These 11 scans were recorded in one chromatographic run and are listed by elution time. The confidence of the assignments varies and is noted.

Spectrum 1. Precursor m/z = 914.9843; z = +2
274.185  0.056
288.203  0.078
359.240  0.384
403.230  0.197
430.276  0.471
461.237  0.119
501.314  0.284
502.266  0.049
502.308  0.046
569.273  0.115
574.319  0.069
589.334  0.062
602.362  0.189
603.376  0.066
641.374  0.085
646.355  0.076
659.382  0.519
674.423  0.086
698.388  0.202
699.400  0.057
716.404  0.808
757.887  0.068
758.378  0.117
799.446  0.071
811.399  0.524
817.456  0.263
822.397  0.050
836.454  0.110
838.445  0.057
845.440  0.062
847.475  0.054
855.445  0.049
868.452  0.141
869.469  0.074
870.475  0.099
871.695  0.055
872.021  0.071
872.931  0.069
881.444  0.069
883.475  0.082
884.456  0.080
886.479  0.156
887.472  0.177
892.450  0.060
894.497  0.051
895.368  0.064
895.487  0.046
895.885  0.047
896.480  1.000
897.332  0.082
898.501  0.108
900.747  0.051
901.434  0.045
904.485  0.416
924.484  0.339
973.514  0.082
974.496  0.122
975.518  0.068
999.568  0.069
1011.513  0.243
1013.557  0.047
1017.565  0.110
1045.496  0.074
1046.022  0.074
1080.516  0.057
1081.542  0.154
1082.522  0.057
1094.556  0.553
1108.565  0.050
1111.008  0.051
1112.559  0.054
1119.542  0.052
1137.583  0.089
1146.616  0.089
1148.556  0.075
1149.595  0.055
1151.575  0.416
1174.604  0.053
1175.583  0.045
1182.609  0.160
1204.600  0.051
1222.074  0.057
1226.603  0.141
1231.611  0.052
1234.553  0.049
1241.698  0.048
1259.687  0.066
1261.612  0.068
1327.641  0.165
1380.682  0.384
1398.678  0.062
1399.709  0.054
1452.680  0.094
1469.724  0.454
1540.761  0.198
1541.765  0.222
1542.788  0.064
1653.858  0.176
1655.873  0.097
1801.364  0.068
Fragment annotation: -
Possible identities: not identified
Precursor neutral mass: 1827.954 Da

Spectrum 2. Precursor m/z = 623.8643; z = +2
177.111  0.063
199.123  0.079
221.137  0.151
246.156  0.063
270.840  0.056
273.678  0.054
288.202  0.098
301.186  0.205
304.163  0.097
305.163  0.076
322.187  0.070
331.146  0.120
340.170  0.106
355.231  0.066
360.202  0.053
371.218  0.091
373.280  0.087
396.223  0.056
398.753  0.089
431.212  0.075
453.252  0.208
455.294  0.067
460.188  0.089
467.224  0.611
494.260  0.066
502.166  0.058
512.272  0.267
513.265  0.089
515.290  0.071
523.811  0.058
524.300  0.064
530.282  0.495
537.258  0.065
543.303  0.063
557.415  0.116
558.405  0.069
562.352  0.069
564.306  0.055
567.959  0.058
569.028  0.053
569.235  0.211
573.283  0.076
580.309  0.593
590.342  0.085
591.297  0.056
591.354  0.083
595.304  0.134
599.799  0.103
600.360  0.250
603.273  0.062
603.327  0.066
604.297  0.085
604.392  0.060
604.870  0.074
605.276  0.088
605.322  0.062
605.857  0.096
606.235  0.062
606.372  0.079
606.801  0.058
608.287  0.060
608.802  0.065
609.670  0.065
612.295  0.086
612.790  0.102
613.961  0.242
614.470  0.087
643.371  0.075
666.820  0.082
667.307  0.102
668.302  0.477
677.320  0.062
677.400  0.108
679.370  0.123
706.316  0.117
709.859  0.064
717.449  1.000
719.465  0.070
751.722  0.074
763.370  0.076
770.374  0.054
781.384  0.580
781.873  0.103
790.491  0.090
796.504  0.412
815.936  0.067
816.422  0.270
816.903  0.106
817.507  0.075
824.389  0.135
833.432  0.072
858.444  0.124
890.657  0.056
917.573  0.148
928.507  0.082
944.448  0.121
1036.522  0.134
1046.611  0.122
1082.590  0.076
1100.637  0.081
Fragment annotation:
  373.28 y3
  717.45 y7
  917.57 y9
  1046.61 y10
  523.81 y10++
  431.21 b4
  530.28 b5
  1100.64 b11
  515.29 y10-NH3++
  512.27 b5-H2O
  1082.59 b11-H2O
Possible identities:
* ISETVTGSVLLK - 70%
Precursor neutral mass: 1245.714 Da

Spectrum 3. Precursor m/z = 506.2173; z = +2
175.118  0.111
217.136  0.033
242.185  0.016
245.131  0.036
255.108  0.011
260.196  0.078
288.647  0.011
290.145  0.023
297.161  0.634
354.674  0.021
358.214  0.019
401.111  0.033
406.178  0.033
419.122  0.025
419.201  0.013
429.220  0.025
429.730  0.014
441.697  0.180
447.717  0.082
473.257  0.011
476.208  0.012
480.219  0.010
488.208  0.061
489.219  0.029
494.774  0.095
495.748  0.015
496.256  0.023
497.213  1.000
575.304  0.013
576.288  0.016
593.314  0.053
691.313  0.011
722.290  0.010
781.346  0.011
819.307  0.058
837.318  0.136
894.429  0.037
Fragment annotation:
  175.12 y1
  290.15 y2
  593.31 y4
  297.16 y4++
  354.67 y5++
  406.18 y6++
  441.70 y7++
  419.12 b4
  722.29 b6
  837.32 b7
  429.22 y3-NH3
  575.30 y4-H2O
  576.29 y4-NH3
  288.65 y4-NH3++
  691.31 y5-NH3
  401.11 b4-H2O
  819.31 b7-H2O
  497.21 precursor-H2O++
  419.20 internal DFR
Possible identities:
* EACDFRDR - 95%
Intensity explained: 80%; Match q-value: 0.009; Precursor neutral mass: 1010.420 Da; Stretches of unproven order: F5-R6

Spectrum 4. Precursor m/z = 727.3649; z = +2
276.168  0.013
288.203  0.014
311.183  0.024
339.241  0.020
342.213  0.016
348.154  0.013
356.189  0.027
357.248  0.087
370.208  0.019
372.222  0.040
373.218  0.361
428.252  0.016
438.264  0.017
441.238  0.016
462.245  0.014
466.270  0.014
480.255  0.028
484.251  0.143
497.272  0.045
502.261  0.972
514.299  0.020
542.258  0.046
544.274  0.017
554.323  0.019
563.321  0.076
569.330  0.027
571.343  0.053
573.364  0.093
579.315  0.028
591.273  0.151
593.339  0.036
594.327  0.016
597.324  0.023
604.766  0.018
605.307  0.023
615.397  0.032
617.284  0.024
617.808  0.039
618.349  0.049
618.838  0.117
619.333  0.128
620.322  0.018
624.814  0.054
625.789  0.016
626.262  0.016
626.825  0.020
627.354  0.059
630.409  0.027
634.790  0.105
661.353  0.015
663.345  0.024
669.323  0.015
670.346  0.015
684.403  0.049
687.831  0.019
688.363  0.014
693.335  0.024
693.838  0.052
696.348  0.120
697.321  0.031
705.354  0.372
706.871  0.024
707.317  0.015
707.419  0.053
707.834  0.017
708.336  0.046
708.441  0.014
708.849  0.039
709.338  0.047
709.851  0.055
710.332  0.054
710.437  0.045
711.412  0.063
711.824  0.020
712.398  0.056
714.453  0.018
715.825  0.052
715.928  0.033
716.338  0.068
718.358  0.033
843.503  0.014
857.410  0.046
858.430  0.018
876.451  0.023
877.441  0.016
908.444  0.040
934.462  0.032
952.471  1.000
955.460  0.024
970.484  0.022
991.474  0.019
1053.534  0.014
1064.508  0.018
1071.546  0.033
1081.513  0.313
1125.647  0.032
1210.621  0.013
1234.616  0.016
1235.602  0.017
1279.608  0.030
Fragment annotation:
  276.17 y2
  373.22 y3
  502.26 y4
  617.28 y5
  952.47 b8
  1081.51 b9
  1279.61 b11
  356.19 y3-NH3
  484.25 y4-H2O
  857.41 y7-NH3
  970.48 y8-NH3
  1071.55 y9-NH3
  617.81 y10-NH3++
  348.15 b3-H2O
  934.46 b8-H2O
  718.36 precursor-H2O++
Possible identities:
* TTYTIRTDEPTR - 90%
Intensity explained: 48%; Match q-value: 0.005; Precursor neutral mass: 1452.715 Da; Stretches of unproven order: T1-T7

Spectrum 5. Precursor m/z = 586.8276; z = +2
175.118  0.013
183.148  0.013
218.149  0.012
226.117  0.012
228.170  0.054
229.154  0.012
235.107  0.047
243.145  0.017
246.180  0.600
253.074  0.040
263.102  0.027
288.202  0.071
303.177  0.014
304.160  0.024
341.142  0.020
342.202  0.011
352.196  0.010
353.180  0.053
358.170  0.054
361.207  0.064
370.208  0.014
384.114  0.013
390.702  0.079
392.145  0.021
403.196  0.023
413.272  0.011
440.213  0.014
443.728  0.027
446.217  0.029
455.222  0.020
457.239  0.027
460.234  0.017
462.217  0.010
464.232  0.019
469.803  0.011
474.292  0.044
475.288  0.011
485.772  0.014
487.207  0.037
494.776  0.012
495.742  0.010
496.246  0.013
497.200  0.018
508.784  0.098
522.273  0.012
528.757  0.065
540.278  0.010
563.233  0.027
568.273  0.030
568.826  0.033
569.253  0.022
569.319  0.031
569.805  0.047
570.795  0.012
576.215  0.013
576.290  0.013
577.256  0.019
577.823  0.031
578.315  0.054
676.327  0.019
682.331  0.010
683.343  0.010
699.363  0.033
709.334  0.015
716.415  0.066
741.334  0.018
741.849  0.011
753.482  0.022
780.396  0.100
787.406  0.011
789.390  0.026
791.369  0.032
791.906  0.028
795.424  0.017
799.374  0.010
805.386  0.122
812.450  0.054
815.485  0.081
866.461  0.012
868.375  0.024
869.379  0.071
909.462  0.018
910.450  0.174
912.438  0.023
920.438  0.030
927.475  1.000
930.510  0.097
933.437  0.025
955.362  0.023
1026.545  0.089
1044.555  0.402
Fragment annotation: -
Possible identities: unassigned
Precursor neutral mass: 1171.641 Da

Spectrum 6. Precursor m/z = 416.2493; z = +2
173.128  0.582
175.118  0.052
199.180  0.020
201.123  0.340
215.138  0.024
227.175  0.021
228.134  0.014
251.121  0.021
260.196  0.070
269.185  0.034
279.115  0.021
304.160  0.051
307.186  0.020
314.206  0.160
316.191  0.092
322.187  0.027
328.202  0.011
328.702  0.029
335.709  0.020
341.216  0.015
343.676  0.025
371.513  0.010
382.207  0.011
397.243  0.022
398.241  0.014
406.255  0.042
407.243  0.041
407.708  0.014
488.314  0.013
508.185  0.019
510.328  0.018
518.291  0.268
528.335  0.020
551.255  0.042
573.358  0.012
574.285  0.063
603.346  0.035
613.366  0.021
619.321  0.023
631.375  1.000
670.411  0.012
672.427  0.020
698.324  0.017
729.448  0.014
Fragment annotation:
  175.12 y1
  304.16 y2
  518.29 y4
  631.38 y5
  316.19 y5++
  201.12 b2
  314.21 b3
  528.34 b5
  613.37 y5-H2O
  307.19 y5-H2O++
  397.24 b4-H2O
  510.33 b5-H2O
  173.13 a2
  407.24 precursor-H2O++
  199.18 internal II-CO
  215.14 internal IT
  227.18 internal II
Possible identities:
* SIITLER - 35%
Precursor neutral mass: 830.484 Da

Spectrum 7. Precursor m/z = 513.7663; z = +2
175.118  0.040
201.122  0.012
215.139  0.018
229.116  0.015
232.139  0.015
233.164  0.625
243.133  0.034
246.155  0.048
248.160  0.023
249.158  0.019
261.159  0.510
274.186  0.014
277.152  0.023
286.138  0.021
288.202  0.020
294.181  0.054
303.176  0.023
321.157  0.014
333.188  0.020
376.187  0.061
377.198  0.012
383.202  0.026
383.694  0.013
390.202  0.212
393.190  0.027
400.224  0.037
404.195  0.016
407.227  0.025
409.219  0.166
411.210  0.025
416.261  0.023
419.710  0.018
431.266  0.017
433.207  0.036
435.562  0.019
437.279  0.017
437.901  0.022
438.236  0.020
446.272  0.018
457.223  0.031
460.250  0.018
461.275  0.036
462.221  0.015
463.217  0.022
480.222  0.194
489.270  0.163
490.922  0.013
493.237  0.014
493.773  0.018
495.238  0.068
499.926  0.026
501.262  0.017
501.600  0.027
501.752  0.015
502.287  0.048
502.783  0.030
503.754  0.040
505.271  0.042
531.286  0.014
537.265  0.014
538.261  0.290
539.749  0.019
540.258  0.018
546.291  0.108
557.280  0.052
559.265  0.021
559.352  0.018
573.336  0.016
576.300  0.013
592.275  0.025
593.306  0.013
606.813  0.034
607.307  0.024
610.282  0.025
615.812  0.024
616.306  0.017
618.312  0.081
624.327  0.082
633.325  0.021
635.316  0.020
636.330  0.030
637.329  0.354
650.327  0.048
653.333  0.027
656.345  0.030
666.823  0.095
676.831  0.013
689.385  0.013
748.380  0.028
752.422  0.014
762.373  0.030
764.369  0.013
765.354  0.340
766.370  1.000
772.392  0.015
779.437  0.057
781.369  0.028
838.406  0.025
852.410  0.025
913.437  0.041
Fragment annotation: -
Possible identities: unknown
Precursor neutral mass: 1025.518 Da

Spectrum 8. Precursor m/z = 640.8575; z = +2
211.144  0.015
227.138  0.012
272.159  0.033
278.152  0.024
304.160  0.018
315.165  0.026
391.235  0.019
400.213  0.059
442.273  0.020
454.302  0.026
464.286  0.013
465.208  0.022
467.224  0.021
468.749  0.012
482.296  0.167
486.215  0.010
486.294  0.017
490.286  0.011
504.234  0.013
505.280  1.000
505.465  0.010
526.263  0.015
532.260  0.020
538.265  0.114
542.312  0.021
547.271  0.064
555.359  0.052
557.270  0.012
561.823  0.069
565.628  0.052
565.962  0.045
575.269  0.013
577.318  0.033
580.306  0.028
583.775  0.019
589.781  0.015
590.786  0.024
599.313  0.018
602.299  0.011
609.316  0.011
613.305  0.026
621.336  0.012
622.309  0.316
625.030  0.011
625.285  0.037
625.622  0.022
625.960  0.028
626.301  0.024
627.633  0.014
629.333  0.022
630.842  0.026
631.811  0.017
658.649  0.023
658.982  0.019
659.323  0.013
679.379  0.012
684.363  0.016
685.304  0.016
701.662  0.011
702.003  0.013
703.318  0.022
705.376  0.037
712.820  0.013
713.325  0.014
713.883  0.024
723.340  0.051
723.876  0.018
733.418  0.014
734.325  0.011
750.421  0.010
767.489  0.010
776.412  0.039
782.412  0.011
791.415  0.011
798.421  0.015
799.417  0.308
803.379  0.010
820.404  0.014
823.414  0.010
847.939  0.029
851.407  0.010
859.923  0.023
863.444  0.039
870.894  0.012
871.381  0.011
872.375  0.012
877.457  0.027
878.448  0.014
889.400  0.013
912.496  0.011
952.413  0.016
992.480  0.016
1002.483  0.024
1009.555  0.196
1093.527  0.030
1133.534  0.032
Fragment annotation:
  490.29 y4
  799.42 y7
  400.21 y7++
  912.50 y8
  1009.56 y9
  505.28 y9++
  561.82 y10++
  272.16 b3
  482.30 b5
  464.29 b5-H2O
  454.30 a5
  211.14 internal LP
Possible identities:
* TGLPLPPDTIEK - 80%
Precursor neutral mass: 1279.700 Da

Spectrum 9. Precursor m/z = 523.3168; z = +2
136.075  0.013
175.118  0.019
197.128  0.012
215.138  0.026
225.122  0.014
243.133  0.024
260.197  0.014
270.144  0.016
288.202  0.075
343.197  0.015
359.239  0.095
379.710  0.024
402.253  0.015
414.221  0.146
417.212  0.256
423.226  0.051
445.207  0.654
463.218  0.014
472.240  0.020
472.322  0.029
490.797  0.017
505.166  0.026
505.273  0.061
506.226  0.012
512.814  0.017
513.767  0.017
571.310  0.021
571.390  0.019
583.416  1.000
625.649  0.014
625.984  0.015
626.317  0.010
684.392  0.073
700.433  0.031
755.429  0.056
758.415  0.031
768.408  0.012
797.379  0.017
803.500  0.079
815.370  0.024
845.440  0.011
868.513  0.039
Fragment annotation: -
Possible identities: unassigned
Precursor neutral mass: 1044.619 Da

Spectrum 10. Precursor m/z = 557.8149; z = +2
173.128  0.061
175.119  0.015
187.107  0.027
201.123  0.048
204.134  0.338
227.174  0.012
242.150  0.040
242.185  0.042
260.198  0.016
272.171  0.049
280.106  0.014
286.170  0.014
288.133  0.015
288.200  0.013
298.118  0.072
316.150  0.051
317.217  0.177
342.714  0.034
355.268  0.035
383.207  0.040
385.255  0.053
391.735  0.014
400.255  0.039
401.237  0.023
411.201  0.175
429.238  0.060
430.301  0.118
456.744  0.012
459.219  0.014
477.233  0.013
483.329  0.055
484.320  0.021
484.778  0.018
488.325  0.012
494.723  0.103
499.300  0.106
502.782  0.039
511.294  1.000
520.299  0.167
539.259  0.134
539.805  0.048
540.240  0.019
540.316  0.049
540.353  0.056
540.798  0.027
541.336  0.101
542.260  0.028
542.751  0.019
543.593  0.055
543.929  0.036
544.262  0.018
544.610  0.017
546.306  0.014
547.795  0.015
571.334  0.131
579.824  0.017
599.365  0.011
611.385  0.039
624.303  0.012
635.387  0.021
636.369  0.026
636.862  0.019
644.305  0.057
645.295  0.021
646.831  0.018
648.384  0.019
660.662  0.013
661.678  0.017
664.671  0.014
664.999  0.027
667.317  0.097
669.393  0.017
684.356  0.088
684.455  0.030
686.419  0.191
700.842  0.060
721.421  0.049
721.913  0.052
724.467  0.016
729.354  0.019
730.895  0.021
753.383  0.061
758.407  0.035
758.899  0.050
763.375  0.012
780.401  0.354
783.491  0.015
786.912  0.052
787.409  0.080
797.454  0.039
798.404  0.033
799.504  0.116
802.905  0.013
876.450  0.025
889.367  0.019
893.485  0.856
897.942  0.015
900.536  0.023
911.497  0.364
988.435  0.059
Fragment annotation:
  204.13 y2
  317.22 y3
  430.30 y4
  686.42 y6
  799.50 y7
  400.26 y7++
  911.50 b7
  520.30 b8++
  187.11 y2-NH3
  541.34 y5-NH3
  669.39 y6-NH3
  484.78 y8-NH3++
  298.12 b2-H2O
  411.20 b3-H2O
  539.26 b4-H2O
  540.24 b4-NH3
  667.32 b5-H2O
  780.40 b6-H2O
  893.49 b7-H2O
  511.29 b8-H2O++
  288.13 a2
  227.17 internal LL
  242.15 internal LQ
  242.19 internal LK
  355.27 internal LLK
  483.33 internal QLLK
Possible identities:
* EWLQQLLKG - 90%
Intensity explained: 64%; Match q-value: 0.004; Precursor neutral mass: 1113.615 Da; Stretches of unproven order: E1-W2

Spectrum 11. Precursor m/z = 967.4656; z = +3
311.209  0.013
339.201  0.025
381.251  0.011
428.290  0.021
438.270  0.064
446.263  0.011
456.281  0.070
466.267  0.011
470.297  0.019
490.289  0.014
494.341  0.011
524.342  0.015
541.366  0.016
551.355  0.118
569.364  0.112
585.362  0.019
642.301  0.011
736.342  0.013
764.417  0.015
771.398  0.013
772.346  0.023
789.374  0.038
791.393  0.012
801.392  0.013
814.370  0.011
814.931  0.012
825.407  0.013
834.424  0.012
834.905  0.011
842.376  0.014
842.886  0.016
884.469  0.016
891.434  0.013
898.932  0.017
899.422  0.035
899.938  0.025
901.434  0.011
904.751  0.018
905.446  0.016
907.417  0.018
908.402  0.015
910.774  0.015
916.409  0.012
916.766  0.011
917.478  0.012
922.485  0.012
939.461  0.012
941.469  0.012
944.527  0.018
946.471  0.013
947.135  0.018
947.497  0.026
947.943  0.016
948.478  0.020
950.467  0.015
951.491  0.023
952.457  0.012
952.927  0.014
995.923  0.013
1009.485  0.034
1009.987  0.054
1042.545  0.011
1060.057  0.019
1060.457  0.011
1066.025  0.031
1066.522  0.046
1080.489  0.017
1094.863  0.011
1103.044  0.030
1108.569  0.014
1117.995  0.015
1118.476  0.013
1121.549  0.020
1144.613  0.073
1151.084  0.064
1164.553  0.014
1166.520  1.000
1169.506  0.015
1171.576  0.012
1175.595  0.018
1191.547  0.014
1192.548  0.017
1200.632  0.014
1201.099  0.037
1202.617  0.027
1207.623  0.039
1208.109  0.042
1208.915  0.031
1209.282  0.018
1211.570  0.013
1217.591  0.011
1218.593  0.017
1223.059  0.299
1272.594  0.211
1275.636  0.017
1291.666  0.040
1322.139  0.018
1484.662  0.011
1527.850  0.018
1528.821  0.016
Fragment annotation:
  1118.00 y18++
  1166.52 y19++
  1223.06 y20++
  1272.59 y21++
  1322.14 y22++
  456.28 b5
  569.36 b6
  1217.59 b12
  1164.55 y9-NH3
  339.20 b4-H2O
  438.27 b5-H2O
  551.36 b6-H2O
  541.37 a6
Possible identities:
* LGSVVIPDESYGEIMEEFMQKELEK - 90%
Intensity explained: 54%; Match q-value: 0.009; Precursor neutral mass: 2899.375 Da; Stretches of unproven order: L1-S3, D8-G12, E13-K25

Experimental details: Enzyme used for proteolysis: trypsin. For these measurements the instrument was LTQ Orbitrap Velos and fragmentation was done by CID.